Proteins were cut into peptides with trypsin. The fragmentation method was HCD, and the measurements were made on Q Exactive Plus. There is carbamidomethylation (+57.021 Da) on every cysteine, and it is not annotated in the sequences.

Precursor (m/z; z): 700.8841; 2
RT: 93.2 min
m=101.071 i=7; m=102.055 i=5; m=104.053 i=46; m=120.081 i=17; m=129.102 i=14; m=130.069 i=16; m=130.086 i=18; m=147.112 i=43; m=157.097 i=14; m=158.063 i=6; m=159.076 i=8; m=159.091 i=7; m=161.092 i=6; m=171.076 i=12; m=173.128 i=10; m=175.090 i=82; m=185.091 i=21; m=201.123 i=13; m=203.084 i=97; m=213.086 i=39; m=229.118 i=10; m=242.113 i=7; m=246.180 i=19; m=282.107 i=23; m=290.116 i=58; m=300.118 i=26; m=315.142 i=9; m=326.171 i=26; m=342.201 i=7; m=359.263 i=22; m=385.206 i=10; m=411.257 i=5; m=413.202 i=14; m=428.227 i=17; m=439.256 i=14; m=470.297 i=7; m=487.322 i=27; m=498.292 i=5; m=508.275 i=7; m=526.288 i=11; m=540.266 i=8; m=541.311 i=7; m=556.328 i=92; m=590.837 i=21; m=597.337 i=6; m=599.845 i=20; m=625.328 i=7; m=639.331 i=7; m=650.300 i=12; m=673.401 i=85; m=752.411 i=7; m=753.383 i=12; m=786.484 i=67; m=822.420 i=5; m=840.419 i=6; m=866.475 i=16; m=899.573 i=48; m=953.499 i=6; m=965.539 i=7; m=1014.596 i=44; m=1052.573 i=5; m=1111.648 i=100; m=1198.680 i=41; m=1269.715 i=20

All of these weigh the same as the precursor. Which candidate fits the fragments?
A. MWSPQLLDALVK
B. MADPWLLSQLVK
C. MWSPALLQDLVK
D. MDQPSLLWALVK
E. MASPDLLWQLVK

The answer is E. The counts of b and y ions that match are 5 for A, 8 for B, 5 for C, 4 for D and 15 for E.

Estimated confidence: 99%
Matched peaks: {"Imm-Q": 101.071, "Imm-M": 104.053, "y1-H2O": 129.102, "y1-NH3": 130.086, "y1": 147.112, "internal-SP-CO": 157.097, "internal-AS": 159.076, "Imm-W": 159.091, "a2": 175.090, "internal-SP": 185.091, "internal-DL-CO": 201.123, "b2": 203.084, "internal-PD": 213.086, "internal-DL": 229.118, "y2": 246.180, "internal-SPD-H2O": 282.107, "b3": 290.116, "internal-SPD": 300.118, "internal-WQ": 315.142, "internal-PDL": 326.171, "internal-DLL": 342.201, "y3": 359.263, "internal-SPDL": 413.202, "internal-LWQ": 428.227, "internal-PDLL": 439.256, "y4-NH3": 470.297, "y4": 487.322, "internal-LLWQ": 541.311, "y9++": 556.328, "y10-H2O++": 590.837, "y10++": 599.845, "internal-PDLLW": 625.328, "y5": 673.401, "y6": 786.484, "y7": 899.573, "y8": 1014.596, "y9": 1111.648, "y10": 1198.680, "y11": 1269.715}